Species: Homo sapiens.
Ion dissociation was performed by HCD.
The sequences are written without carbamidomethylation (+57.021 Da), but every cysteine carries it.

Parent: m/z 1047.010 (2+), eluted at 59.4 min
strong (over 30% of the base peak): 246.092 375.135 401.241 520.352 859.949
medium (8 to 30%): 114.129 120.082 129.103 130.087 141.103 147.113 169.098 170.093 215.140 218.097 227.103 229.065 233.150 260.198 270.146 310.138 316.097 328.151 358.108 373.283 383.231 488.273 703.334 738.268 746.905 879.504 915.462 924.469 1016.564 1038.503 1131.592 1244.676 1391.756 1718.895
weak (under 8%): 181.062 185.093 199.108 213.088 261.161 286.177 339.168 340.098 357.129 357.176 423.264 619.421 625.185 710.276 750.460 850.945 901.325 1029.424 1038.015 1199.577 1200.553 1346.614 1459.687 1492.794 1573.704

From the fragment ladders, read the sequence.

Precursor record: m/z 1047.010 | charge 2+ | neutral mass 2092.005 Da.

We read the y series from the C-terminus, starting from water plus a proton (19.018):
y1 147.113: +128.095 = K
y2 260.198: +113.085 = L/I
y3 373.283: +113.085 = L/I
y4 520.352: +147.069 = F
y5 619.421: +99.069 = V
y6 750.460: +131.039 = M
y7 879.504: +129.044 = E
y8 1016.564: +137.060 = H
y9 1131.592: +115.028 = D
y10 1244.676: +113.084 = L/I
y11 1391.756: +147.080 = F
y12 1492.794: +101.038 = T
y14 1718.895: +226.101 = maybe E + P; order not shown
Subtracting the last y ion from MH+: 374.12 = a stretch of undetermined residues

b ions read from the N-terminal end; the starting point is a proton (1.007):
b2 246.092: +245.085 = maybe M + N; order not shown
b3 375.135: +129.043 = E

Reading, N- to C-terminus: [245.085 Da]E[226.101 Da]TFLDHEMVFLLK (unresolved stretches are given as masses). Any L could be I.

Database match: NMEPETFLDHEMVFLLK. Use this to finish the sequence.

NM accounts for the 245.085 gap (calc. 245.083).
PE accounts for the 226.101 gap (calc. 226.095).
Its calculated mass is 2092.001 Da, and the precursor gives 2092.005.

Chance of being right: 99%
Fragment matches: [(120.082, "Imm-F"), (129.103, "y1-H2O"), (130.087, "y1-NH3"), (147.113, "y1"), (199.108, "internal-EP-CO"), (218.097, "a2"), (227.103, "internal-EP"), (229.065, "b2-NH3"), (246.092, "b2"), (260.198, "y2"), (261.161, "internal-FL"), (310.138, "internal-PET-H2O"), (328.151, "internal-PET"), (358.108, "b3-NH3"), (373.283, "y3"), (375.135, "b3"), (520.352, "y4"), (619.421, "y5"), (703.334, "internal-PETFLD"), (746.905, "y12^2+"), (750.460, "y6"), (850.945, "y14-H2O^2+"), (859.949, "y14^2+"), (879.504, "y7"), (915.462, "y15-H2O^2+"), (924.469, "y15^2+"), (1016.564, "y8"), (1038.015, "precursor-H2O^2+"), (1038.503, "precursor-NH3^2+"), (1131.592, "y9"), (1244.676, "y10"), (1391.756, "y11"), (1492.794, "y12"), (1718.895, "y14")]